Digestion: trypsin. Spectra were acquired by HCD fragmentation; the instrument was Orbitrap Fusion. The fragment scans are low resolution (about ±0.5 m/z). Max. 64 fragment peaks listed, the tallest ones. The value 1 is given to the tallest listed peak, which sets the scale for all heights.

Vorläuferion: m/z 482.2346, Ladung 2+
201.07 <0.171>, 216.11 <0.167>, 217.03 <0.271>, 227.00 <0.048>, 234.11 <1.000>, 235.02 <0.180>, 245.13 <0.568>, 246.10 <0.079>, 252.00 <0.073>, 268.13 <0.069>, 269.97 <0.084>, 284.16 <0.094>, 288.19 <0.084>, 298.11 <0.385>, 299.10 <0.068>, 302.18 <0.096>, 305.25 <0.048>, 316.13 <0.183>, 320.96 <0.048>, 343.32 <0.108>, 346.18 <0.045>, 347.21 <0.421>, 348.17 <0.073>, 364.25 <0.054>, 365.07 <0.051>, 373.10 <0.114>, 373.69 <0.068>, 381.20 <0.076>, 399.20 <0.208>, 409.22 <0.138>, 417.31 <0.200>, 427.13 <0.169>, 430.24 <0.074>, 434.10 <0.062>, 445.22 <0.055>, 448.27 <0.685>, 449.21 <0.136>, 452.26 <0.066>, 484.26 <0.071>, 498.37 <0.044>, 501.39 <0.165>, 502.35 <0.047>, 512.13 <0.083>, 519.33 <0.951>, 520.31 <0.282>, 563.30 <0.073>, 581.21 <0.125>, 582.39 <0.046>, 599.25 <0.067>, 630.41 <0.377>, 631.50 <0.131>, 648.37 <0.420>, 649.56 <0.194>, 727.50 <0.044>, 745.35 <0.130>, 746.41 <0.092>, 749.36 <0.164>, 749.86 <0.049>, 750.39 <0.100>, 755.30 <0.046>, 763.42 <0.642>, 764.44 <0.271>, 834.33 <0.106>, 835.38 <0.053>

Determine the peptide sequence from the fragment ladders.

Precursor (2+) at m/z 482.2346: neutral mass 962.455 Da.

From the C-terminus, the y series, with water plus one proton (19.018) as its origin:
y2 234.11: +215.09 = a mass that would fit K/Q + S, or N + T
y3 347.21: +113.10 = L/I
y4 448.27: +101.06 = T
y5 519.33: +71.06 = A
y6 648.37: +129.04 = E
y7 763.42: +115.05 = D
y8 834.33: +70.91 = A
Last y -> MH+ (whole peptide): 129.13 = E

b series, N-terminal end first, starting from the mass of a proton (1.007):
b2 201.07: +200.06 = a mass that would fit A + E, or C + P, or L/I + S, or T + V
b3 316.13: +115.06 = D
b4 445.22: +129.09 = E

Reading, N- to C-terminus: EADEATL{215.09} (unresolved stretches are given as masses). Mass does not tell L from I, so L stands for either.

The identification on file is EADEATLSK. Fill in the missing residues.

Gap 215.09 -> SK (215.127)
Total: 962.456 Da calculated, 962.455 Da from the precursor.

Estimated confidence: secure, 99%
Fragment matches: {"234.11": "y2 +SK", "347.21": "y3 +L", "448.27": "y4 +T", "519.33": "y5 +A", "648.37": "y6 +E", "763.42": "y7 +D", "834.33": "y8 +A", "201.07": "b2 +EA", "316.13": "b3 +D", "445.22": "b4 +E", "216.11": "y2-H2O", "430.24": "y4-H2O", "745.35": "y7-H2O", "298.11": "b3-H2O", "427.13": "b4-H2O", "599.25": "b6-H2O", "288.19": "a3", "449.21": "y4 13C", "520.31": "y5 13C", "649.56": "y6 13C", "764.44": "y7 13C", "835.38": "y8 13C"}